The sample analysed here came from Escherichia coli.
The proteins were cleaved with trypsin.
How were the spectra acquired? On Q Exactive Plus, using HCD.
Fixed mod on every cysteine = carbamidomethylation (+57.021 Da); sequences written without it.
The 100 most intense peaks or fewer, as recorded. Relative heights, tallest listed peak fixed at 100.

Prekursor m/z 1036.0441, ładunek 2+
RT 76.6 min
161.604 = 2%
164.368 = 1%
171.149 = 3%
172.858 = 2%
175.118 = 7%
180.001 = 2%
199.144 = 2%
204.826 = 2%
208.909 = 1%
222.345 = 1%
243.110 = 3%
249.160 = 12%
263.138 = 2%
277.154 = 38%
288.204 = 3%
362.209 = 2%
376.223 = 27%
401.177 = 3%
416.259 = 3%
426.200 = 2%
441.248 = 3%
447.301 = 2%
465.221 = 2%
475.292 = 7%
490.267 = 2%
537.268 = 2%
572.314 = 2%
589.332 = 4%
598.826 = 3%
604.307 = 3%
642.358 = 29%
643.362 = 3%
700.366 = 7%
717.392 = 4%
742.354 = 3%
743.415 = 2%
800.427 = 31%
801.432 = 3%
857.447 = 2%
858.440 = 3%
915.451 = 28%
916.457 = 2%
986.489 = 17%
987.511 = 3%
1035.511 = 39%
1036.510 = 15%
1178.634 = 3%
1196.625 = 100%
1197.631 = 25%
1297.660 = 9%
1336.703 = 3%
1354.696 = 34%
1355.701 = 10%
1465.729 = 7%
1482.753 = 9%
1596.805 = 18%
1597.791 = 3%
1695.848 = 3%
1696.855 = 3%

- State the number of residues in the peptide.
  19 amino acid residues.

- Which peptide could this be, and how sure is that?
  IYVVNQGTPLAN[Deamidated]GTPEQIR
Match probability: 0.99

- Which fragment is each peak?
  y11	1196.625
b2	277.154
y13	1354.696
y7	800.427
y5	642.358
y8	915.451
b3	376.223
y11 isotope	1197.631
y15	1596.805
y9	986.489
a2	249.160
y13 isotope	1355.701
y12	1297.660
y14	1482.753
y14-NH3	1465.729
y1	175.118
b6-NH3	700.366
b4	475.292
b6	717.392
b5	589.332
b8-NH3	858.440
int. NQGT	401.177
y7 isotope	801.432
int. NQ	243.110
y5 isotope	643.362
y11^2+	598.826
y3	416.259
y2	288.204
y13-H2O	1336.703
y16	1695.848
int. VVNQ	441.248
y11-H2O	1178.634
int. VV-CO	171.149
y16 isotope	1696.855
b5-NH3	572.314
int. YV	263.138
y6	743.415
int. YVV	362.209
int. VV	199.144
b8-H2O	857.447
y8 isotope	916.457

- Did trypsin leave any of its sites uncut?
  No missed sites.

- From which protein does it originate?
  High-affinity branched-chain amino acid transport ATP-binding protein LivG (livG, P0A9S8), residues 224 to 242.

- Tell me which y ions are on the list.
  y1, y2, y3, y5, y6, y7, y8, y9, y11, y12, y13, y14, y15 and y16.

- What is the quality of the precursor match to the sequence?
  Against the calculated m/z of 1036.0446, the error is -0.4 ppm.